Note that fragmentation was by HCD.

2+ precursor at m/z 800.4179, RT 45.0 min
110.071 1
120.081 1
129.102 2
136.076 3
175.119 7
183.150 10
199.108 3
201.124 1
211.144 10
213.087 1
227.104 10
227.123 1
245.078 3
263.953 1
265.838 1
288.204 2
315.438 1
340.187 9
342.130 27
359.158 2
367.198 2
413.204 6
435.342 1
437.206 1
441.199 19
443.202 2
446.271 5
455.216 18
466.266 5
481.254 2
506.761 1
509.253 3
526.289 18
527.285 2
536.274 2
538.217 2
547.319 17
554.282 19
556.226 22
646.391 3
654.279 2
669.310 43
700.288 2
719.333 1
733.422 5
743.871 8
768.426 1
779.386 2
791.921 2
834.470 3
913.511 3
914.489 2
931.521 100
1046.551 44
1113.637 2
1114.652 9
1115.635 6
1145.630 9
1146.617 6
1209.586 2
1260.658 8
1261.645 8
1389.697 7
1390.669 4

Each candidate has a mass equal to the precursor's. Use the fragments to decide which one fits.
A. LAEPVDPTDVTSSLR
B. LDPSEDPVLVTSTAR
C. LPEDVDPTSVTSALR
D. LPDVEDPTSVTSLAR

C fits best.

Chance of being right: 99%
Fragment ions: 175.12 (y1), 183.15 (a2), 199.11 (int(PT)), 201.12 (int(VT)), 211.14 (b2), 213.09 (int(DP)), 227.10 (int(PE)), 245.08 (int(ED)), 288.20 (y2), 340.19 (b3), 342.13 (int(PED)), 413.20 (int(VDPT)), 437.21 (b4-H2O), 441.20 (int(PEDV)), 446.27 (y4), 455.22 (b4), 466.27 (y9++), 526.29 (a5), 536.27 (b5-H2O), 547.32 (y5), 554.28 (b5), 556.23 (int(PEDVD)), 646.39 (y6), 669.31 (b6), 733.42 (y7), 743.87 (y14++), 834.47 (y8), 913.51 (y9-H2O), 914.49 (y9-NH3), 931.52 (y9), 1046.55 (y10), 1145.63 (y11), 1260.66 (y12), 1389.70 (y13)